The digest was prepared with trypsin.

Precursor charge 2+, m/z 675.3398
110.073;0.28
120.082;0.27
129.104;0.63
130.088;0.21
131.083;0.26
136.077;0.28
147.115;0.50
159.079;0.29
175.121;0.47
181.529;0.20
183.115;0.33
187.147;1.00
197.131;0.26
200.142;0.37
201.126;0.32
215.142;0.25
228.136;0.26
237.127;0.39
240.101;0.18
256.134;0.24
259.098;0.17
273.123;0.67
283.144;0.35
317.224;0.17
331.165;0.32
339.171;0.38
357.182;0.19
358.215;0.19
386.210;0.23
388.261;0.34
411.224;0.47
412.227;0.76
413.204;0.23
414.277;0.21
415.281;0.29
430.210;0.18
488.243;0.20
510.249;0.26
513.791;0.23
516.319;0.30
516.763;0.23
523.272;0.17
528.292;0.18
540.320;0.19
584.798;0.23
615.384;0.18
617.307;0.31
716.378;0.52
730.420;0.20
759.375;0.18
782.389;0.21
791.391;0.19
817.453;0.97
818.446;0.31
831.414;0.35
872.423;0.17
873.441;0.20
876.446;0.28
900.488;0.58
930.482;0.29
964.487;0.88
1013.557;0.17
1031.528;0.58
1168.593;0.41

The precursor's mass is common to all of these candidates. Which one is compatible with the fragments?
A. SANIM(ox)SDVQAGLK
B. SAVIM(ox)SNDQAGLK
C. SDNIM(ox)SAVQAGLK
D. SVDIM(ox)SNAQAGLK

Option A. b and y ions matched in the spectrum: 10 for A, 5 for B, 5 for C and 4 for D.

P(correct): 99%
Interpreted peaks: y1-18 129.104; y1-17 130.088; a2 131.083; y1 147.115; b2 159.079; b3 273.123; y3 317.224; a4 358.215; b4 386.210; y4 388.261; y5 516.319; y7 730.420; y8 817.453; y9-64 900.488; y9 964.487